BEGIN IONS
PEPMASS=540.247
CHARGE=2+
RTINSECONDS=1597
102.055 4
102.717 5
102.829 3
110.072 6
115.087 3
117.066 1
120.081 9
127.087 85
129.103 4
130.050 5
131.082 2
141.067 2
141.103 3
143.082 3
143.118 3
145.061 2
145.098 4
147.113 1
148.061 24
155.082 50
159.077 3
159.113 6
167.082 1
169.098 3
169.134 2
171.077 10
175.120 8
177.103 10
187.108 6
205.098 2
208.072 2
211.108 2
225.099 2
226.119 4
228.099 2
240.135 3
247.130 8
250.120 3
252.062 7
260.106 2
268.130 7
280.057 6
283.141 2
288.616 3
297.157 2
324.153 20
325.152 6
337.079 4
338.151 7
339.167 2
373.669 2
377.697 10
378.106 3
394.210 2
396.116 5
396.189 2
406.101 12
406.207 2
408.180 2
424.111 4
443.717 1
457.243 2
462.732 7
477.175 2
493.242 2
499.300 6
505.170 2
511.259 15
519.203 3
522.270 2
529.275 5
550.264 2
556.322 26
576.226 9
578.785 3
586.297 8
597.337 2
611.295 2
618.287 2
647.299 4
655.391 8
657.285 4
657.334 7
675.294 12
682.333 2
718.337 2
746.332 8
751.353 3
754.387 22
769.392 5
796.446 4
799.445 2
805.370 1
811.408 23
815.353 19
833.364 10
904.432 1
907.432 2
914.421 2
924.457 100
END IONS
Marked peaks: 102.06 = immonium E, 110.07 = immonium H, 120.08 = immonium F, 130.05 = y1-H2O, 148.06 = y1, 225.10 = b2, 247.13 = y2, 288.62 = b5^2, 338.15 = b6^2, 373.67 = b7^2, 408.18 = b8-H2O^2, 519.20 = b4, 576.23 = b5, 611.30 = b6-CH4SO, 647.30 = a6, 657.29 = b6-H2O, 675.29 = b6, 682.33 = b7-CH4SO, 718.34 = a7, 746.33 = b7, 805.37 = a8, 815.35 = b8-H2O, 833.36 = b8, 914.42 = b9-H2O
Proposed peptide: HSFM[Oxidation]GVASVE
Confidence: 0.99
Next best: none close
PTMs: oxidation on M4
Chemical formula: C46H70N12O16S
Explained intensity: 20%
Cleavages seen: 7 of 9
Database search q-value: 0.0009

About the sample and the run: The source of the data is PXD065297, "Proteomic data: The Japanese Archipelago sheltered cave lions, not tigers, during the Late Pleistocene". Sample details: organism: Panthera leo; material: bone; setting: modern museum specimen; extract: ammonium bicarbonate extraction, trypsin digestion. Peptides were generated by digestion with trypsin. The peptide ions were fragmented by HCD; the mass spectrometer was Orbitrap Exploris 480.